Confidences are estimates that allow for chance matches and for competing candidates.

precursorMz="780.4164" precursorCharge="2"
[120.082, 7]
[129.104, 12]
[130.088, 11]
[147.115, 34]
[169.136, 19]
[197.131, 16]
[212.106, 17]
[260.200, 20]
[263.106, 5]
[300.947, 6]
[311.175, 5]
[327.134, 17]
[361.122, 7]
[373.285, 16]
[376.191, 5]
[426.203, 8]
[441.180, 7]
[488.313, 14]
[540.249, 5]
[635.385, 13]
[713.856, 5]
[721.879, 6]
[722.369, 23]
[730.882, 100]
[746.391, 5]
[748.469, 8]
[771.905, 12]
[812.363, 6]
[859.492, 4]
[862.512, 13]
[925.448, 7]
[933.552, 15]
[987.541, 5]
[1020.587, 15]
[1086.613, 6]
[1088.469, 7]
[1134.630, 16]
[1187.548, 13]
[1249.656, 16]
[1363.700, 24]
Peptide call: VPNDNSANLFDLIK (prob. 99%)
Modifications: none
Chemical formula: C69H110N18O23
Cleavages seen: 13 of 13
Species: Leuconostoc gelidum
Observed mass: 1558.818 Da
Matched peaks:
y13^2: 730.882
y1: 147.115
y12: 1363.700
y13-NH3^2: 722.369
y2: 260.200
a2: 169.136
int. PND: 327.134
int. PN: 212.106
b2: 197.131
y10: 1134.630
y3: 373.285
y11: 1249.656
y9: 1020.587
y8: 933.552
y4: 488.313
y5: 635.385
b11: 1187.548
y7: 862.512
y1-H2O: 129.104
precursor-NH3^2: 771.905
y1-NH3: 130.088
y6: 748.469
b4: 426.203
int. PNDN: 441.180
imm. F: 120.082
b9: 925.448
y13-H2O^2: 721.879
b8: 812.363
int. FD: 263.106
b3: 311.175
int. LFD: 376.191
b5: 540.249

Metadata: Conditions of this sample: material: bacterial cells; medium: meat simulation medium; time: exponential growth phase. Proteins were proteolysed with trypsin. For these measurements the instrument was Q Exactive HF-X and fragmentation was done by HCD.